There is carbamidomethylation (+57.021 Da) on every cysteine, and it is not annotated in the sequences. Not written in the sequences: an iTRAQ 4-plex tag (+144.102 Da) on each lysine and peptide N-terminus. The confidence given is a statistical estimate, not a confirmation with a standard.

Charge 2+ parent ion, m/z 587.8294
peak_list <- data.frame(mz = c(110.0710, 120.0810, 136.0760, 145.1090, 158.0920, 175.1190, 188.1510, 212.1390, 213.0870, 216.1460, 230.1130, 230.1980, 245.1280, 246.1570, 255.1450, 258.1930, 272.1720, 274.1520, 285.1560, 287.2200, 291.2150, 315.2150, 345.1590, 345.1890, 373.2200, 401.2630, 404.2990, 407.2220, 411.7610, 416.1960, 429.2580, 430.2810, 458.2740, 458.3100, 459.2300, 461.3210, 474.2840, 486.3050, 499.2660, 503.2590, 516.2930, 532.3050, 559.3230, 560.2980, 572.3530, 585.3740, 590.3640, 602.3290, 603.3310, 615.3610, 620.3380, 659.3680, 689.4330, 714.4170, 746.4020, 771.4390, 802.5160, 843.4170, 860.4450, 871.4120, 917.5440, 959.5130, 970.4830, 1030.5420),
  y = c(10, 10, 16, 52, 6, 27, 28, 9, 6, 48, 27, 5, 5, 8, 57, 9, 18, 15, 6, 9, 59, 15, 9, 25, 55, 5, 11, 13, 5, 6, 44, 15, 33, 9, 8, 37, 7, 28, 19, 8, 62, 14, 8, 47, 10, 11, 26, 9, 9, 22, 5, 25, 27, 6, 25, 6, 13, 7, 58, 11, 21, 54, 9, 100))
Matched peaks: y1+ +R (175.1190); y2+ +P (272.1720); y4+ +PF (516.2930); y5+ +V (615.3610); y6+ +M (746.4020); y7+ +N (860.4450); y8+ +V (959.5130); b1+ +A (216.1460); b2+ +V (315.2150); b3+ +N (429.2580); b4+ +M (560.2980); b5+ +V (659.3680); y1-NH3+ (158.0920); y2-NH3+ (255.1450); y4-NH3+ (499.2660); y7-NH3+ (843.4170); a1+ (188.1510); a2+ (287.2200); a3+ (401.2630); a4+ (532.3050); int(PF) (245.1280); int(VNM) (345.1590); imm. F (120.0810); tag ion (145.1090)
Ranking:
1. AVNMVPFPR (99%)
Modifications: only the fixed ones
Monoisotopic mass: 1173.6450 Da
Intensity explained: 49%
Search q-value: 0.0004
Observed mass: 1173.644 Da

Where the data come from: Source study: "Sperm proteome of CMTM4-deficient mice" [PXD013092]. Organism(s): Mus musculus. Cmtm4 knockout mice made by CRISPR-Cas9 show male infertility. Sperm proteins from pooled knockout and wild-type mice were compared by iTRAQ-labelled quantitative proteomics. Sample conditions: material: sperm; itraq mix: Cmtm4 knockout and wild type. The proteins were cleaved with trypsin. Mass spectrometer used: Q Exactive.